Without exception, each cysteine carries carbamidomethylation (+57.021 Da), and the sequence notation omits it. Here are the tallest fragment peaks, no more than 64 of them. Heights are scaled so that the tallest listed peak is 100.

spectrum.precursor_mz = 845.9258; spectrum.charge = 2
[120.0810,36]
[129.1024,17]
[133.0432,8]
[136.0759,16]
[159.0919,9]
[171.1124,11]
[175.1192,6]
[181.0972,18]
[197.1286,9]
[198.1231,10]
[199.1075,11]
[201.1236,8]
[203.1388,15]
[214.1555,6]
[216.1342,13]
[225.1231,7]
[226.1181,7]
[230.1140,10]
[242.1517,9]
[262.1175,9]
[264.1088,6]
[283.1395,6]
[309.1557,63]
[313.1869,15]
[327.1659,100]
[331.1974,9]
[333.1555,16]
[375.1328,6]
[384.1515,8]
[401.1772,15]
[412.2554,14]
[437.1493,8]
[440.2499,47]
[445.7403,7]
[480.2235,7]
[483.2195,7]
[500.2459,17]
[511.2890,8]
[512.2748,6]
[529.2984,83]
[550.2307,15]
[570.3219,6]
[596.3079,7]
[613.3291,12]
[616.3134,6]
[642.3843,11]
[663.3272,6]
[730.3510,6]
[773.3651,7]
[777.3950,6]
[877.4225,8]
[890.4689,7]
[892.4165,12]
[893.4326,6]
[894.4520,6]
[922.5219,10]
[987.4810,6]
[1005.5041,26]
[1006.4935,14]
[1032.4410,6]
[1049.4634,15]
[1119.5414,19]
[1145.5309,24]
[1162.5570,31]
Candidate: (carb)-NKDVLCFEIPTQIA
Estimated probability: 0.45
Also possible: NK(carb)DVLCFEIPTQIA (confidence 0.15)
The site of the modification is ambiguous.
Measured neutral mass: 1689.837 Da
Fragment ions (best match): 120.08 [F immonium] | 133.04 [C(cam) immonium] | 203.14 [y2] | 309.16 [int PTQ-H2O] | 313.19 [y3-H2O] | 327.17 [int PTQ] | 331.20 [y3] | 384.15 [b3-NH3] | 401.18 [b3] | 437.15 [int CFE] | 440.25 [int IPTQ] | 483.22 [b4-NH3] | 500.25 [b4] | 511.29 [y5-H2O] | 512.27 [y5-NH3] | 529.30 [y5] | 550.23 [int LCFE] | 596.31 [b5-NH3] | 613.33 [b5] | 642.38 [y6] | 773.37 [b6] | 1032.44 [b8-NH3] | 1049.46 [b8] | 1145.53 [b9-NH3] | 1162.56 [b9]

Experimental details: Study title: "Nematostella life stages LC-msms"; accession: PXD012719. Sample origin: Nematostella vectensis. Digestion protease: trypsin. Instrument = Q Exactive. Fragment peaks have been charge-reduced to 1+ wherever their charge could be determined.